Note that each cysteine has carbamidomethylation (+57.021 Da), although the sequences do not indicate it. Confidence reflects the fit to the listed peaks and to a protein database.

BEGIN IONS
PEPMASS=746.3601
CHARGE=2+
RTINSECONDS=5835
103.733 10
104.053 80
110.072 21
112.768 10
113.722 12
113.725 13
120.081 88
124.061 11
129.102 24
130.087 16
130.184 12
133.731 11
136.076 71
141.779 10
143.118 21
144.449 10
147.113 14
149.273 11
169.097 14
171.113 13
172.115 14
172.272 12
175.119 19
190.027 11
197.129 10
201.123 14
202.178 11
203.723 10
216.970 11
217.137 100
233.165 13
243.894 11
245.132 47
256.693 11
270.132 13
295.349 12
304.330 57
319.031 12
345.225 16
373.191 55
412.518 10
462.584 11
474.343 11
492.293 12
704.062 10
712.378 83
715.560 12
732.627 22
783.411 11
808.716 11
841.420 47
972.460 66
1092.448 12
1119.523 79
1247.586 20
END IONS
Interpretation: MLQFMEGYFGIR
Match confidence: firm, 99%
PTMs: none | Molecular formula: C69H102N16O17S2 | Precursor error: +0.4 ppm | Matched intensity: 61% | Cleavages seen: 8 of 11 | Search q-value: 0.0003 | Neutral mass: 1490.706 Da | Residues the ladder does not order: M1-L2, G7-Y8, G10-I11
Identified fragments:
| m/z | ion |
|---|---|
| 104.053 | Imm-M |
| 120.081 | Imm-F |
| 136.076 | Imm-Y |
| 143.118 | GI-CO internal |
| 171.113 | GI internal |
| 175.119 | y1+ |
| 217.137 | a2+ |
| 245.132 | b2+ |
| 345.225 | y3+ |
| 373.191 | b3+ |
| 492.293 | y4+ |
| 712.378 | y6+ |
| 841.420 | y7+ |
| 972.460 | y8+ |
| 1119.523 | y9+ |
| 1247.586 | y10+ |

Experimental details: Proteolytic enzyme: trypsin. Instrument | Q Exactive.